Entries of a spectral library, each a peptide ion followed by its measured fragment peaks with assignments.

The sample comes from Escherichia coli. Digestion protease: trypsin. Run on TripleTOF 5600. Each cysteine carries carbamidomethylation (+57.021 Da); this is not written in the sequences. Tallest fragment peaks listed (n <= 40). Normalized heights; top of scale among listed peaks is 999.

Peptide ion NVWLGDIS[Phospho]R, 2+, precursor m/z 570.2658
<peaks>
1. pic 136.067 intensité 530
2. pic 186.124 intensité 398 "a2"
3. pic 214.120 intensité 265 "b2"
4. pic 342.124 intensité 265 "y2"
5. pic 357.216 intensité 398
6. pic 455.213 intensité 265 "y3"
7. pic 511.187 intensité 268
8. pic 513.291 intensité 265 "b4"
9. pic 529.258 intensité 482
10. pic 627.252 intensité 566 "y5"
11. pic 642.356 intensité 530 "y6-H3PO4"
12. pic 740.327 intensité 530 "y6"
13. pic 828.432 intensité 999 "y7-H3PO4"
14. pic 828.476 intensité 265
15. pic 926.416 intensité 795 "y7"
16. pic 926.463 intensité 265
</peaks>
Estimated probability: 99%